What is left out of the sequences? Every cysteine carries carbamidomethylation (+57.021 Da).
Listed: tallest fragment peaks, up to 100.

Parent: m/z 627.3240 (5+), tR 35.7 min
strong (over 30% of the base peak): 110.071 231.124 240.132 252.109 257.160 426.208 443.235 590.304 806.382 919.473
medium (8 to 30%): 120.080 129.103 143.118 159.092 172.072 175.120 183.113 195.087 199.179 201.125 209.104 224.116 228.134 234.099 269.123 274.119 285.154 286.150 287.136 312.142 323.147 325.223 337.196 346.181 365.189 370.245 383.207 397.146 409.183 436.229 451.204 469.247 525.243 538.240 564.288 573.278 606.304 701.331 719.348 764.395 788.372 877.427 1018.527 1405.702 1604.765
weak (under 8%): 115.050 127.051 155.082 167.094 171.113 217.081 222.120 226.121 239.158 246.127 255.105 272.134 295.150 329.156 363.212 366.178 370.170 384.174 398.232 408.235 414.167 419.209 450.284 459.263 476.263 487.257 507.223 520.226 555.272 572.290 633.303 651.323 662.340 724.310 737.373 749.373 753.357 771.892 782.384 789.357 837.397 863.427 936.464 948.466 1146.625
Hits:
* GGGLLIGGHAQSWVEKHGSDKVLSEFPGNR, 0.99
Modifications: none
Mass error: -2.1 ppm
Backbone bonds with an ion: 16 of 29
Protein: TRPM8 channel-associated factor 3 (LOC100358868, G1SF28)
Protein positions: 146-175
Measured neutral mass: 3131.584 Da
Explained peaks:
imm. H: 110.071
b2: 115.050
imm. F: 120.080
internal GL-CO: 143.118
internal PG: 155.082
imm. W: 159.092
internal GH-CO: 167.094
internal GL: 171.113
b3: 172.072
y1: 175.120
internal LS-H2O: 183.113
internal GH: 195.087
internal LS: 201.125
internal HA: 209.104
internal SE: 217.081
y4(2+): 222.120
internal GGL: 228.134
internal GGH: 252.109
a4: 257.160
internal PGN: 269.123
y2-NH3: 272.134
internal SW: 274.119
b4: 285.154
internal AQS: 287.136
internal GGHA: 323.147
y3-NH3: 329.156
y3: 346.181
a5: 370.245
internal HGSD: 397.146
b5: 398.232
b10-H2O(2+): 408.235
y4-NH3: 426.208
y4: 443.235
y13(3+): 469.247
y5-NH3: 573.278
y5: 590.304
y6-H2O: 701.331
y6: 719.348
y14(2+): 771.892
y7-H2O: 788.372
y7-NH3: 789.357
y7: 806.382
y8: 919.473
b19(2+): 936.464
y9: 1018.527
y10: 1146.625
y13: 1405.702

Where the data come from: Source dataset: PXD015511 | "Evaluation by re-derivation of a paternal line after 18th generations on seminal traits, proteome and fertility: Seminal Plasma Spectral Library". Taxonomy: Oryctolagus cuniculus. Experimental condition: strain: paternal line R; material: seminal plasma; extract: 1D SDS-PAGE gel slices, in-gel trypsin digest. Digest: trypsin. Spectrometer: TripleTOF 5600.